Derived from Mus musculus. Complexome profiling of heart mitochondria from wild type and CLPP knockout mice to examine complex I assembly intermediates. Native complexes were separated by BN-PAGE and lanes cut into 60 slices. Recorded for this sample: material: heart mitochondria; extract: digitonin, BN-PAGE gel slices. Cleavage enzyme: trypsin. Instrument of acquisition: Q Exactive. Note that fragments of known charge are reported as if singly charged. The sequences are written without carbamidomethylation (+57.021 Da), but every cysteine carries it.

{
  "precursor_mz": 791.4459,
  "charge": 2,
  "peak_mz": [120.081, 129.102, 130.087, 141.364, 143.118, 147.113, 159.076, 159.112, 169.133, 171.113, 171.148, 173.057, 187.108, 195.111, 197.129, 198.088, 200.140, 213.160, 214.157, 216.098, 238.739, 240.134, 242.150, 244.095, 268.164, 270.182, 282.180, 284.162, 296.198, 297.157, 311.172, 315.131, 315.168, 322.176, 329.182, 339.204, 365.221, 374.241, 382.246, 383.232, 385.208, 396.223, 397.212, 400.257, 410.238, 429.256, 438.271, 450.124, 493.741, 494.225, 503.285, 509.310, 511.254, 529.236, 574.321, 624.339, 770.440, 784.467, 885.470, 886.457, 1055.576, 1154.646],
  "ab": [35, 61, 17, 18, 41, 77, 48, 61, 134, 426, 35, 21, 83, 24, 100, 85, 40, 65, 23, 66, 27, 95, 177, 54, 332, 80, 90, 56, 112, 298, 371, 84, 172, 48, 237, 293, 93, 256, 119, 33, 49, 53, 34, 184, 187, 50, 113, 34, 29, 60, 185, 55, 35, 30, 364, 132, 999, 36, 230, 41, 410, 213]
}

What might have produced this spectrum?
#1 LGASVVGIDPVAENIK (0.99)

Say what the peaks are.
ion	m/z
y1-H2O	129.10
y1-NH3	130.09
a2	143.12
y1	147.11
internal-AS	159.08
internal-SV-CO	159.11
internal-PV-CO	169.13
b2	171.11
internal-SV	187.11
internal-PV	197.13
internal-GAS-H2O	198.09
a3	214.16
internal-GAS	216.10
b3	242.15
internal-EN	244.10
internal-VGI	270.18
b4-H2O	311.17
internal-AEN	315.13
internal-GASV	315.17
b4	329.18
y3	374.24
internal-VGID	385.21
internal-PVAE	397.21
b5-H2O	410.24
y4	503.29
b6-H2O	509.31
internal-PVAEN	511.25
y5	574.32
internal-PVAENI	624.34
y7	770.44
y8	885.47
y10	1055.58
y11	1154.65

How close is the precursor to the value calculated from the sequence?
Calculation gives m/z 791.4460, hence an error of -0.1 ppm.

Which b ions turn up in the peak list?
b2, b3 and b4.

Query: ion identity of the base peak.
mz=770.440; ion=y7; description=the last 7 residues (PVAENIK), charge 1+

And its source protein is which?
Ubiquinone biosynthesis O-methyltransferase, mitochondrial (Coq3, Q8BMS4), residues 168 to 183.